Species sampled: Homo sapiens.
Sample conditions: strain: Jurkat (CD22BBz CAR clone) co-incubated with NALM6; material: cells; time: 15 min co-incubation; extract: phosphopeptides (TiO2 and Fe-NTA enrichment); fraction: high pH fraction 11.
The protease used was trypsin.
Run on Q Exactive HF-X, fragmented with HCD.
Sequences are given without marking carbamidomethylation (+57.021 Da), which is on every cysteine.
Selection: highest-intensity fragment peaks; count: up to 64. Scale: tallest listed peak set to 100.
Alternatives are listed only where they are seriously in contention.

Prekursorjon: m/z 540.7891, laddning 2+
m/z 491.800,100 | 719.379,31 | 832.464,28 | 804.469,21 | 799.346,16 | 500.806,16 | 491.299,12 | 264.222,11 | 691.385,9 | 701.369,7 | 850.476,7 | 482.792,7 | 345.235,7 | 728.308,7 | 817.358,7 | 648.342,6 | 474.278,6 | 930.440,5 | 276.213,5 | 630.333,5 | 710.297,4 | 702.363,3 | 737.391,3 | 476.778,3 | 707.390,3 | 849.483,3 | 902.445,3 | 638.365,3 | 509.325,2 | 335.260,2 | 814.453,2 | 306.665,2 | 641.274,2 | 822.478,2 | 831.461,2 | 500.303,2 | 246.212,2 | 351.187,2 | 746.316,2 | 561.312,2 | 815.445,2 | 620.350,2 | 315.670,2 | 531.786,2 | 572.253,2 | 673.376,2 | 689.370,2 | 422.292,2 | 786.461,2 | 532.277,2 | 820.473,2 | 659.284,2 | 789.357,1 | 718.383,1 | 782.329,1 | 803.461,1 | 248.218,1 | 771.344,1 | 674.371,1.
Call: R[Label:13C(6)]LS[Phospho]ESSALK[Label:2H(4)] (very high, 99%)
Error: +1.4 ppm
Backbone bonds with an ion: 7 of 8
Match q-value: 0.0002
Protein: ATPase WRNIP1 (WRNIP1, Q96S55)
Location: 73-81
Taxon: Homo sapiens
Measured neutral mass: 1079.564 Da
Order not shown by the fragments: R1-L2
Labelled peaks: [(246.212, "y2-18"), (248.218, "a2"), (264.222, "y2"), (276.213, "b2"), (335.260, "y3"), (345.235, "b3-98"), (422.292, "y4"), (474.278, "b4-98"), (491.800, "p-98^2"), (509.325, "y5"), (531.786, "p-18^2"), (532.277, "p-17^2"), (561.312, "b5-98"), (572.253, "b4"), (620.350, "y6-18"), (638.365, "y6"), (641.274, "b5-18"), (648.342, "b6-98"), (659.284, "b5"), (707.390, "y7-98"), (719.379, "b7-98"), (728.308, "b6-18"), (746.316, "b6"), (789.357, "a7"), (799.346, "b7-18"), (817.358, "b7"), (820.473, "y8-98"), (832.464, "b8-98"), (902.445, "a8"), (930.440, "b8")]